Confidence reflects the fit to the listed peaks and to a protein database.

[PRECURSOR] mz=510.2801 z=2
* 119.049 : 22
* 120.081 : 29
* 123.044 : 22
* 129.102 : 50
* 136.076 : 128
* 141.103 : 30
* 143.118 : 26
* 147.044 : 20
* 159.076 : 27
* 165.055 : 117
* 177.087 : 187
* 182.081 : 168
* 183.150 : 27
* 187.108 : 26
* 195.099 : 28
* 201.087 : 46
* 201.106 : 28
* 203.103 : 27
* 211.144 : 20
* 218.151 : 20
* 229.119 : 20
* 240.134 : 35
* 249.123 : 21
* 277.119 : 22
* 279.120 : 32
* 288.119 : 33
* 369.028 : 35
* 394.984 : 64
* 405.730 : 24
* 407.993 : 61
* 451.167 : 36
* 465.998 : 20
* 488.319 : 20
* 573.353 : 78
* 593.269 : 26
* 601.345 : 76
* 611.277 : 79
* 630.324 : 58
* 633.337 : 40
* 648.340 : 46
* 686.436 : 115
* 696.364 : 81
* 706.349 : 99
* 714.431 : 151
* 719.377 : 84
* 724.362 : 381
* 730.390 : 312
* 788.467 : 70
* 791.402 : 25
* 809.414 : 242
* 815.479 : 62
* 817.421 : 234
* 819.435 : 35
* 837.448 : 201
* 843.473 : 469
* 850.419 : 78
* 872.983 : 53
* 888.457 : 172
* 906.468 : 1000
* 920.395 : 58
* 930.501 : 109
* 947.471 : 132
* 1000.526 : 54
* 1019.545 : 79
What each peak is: {"177.087": "y2", "809.414": "y7", "906.468": "y8", "211.144": "b2", "601.345": "b5", "714.431": "b6", "843.473": "b7", "930.501": "b8", "159.076": "y2-H2O", "288.119": "y3-H2O", "791.402": "y7-H2O", "888.457": "y8-H2O", "183.150": "a2", "573.353": "a5", "686.436": "a6", "815.479": "a7", "1019.545": "p", "730.390": "internal PSRFIE", "120.081": "Imm-F"}
Putative IDs:
* LPSRFIESA (confidence 99%)
Modifications: none | Monoisotopic mass: 1018.5447 Da | Precursor mass error: +0.9 ppm | Share of listed intensity explained: 52% | Species: Homo sapiens | Order taken from the database: S3-F5
Probable second peptide in the scan: APMAGLMEKA/2 at m/z 509.76, with y2 218.151, y6 648.340, y7 719.377, y8 850.419, y9 947.471

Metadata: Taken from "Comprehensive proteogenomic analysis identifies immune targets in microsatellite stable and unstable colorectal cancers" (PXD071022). The biological material was derived from Homo sapiens. Conditions of this sample: material: primary tumor tissue (large intestine); clinical group: mucinous adenocarcinoma; extract: HLA class I peptides (W6/32 immunoprecipitation). Digestion protocol: none (no protease). The spectra were recorded on Orbitrap Ascend.